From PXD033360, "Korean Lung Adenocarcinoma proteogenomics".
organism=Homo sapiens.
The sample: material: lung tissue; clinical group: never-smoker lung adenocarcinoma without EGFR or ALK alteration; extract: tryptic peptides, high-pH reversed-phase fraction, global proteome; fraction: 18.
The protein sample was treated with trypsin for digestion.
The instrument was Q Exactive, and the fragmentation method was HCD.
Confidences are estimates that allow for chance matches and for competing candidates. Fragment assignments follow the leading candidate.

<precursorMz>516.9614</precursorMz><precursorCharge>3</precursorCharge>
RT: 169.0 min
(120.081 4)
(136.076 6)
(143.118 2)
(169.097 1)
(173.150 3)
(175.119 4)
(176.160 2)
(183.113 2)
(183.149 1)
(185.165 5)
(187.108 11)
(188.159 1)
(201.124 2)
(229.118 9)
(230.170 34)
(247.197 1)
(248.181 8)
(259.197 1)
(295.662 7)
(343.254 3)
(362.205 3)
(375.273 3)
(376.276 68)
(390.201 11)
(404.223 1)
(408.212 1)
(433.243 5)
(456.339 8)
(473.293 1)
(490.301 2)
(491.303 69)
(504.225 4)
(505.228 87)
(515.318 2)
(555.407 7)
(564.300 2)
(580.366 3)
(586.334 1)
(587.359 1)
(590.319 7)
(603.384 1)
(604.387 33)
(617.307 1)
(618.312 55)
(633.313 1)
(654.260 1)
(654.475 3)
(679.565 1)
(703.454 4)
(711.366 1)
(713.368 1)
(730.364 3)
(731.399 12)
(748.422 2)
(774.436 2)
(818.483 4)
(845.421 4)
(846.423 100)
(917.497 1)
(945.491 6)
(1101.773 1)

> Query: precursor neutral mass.
1547.862 Da, from (m/z − 1.00728) × 3.

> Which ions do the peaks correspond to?
201.12 internal DI-CO, 229.12 internal DI, 230.17 cleaved tag, 362.21 a1, 376.28 y1, 390.20 b1, 473.29 y2-H2O, 491.30 y2, 505.23 b2, 587.36 y3-NH3, 590.32 a3, 604.39 y3, 618.31 b3, 703.45 y4, 731.40 b4, 818.48 y5, 846.42 b5, 917.50 a6, 945.49 b6

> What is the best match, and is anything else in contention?
[+229.1629]-C[+57.0215]DILDVLDK[+229.1629] (confidence 0.99)

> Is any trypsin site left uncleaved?
No, none.

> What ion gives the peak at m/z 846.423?
The peak at m/z 846.423 is b5: the first 5 residues (CDILD), charge 1+.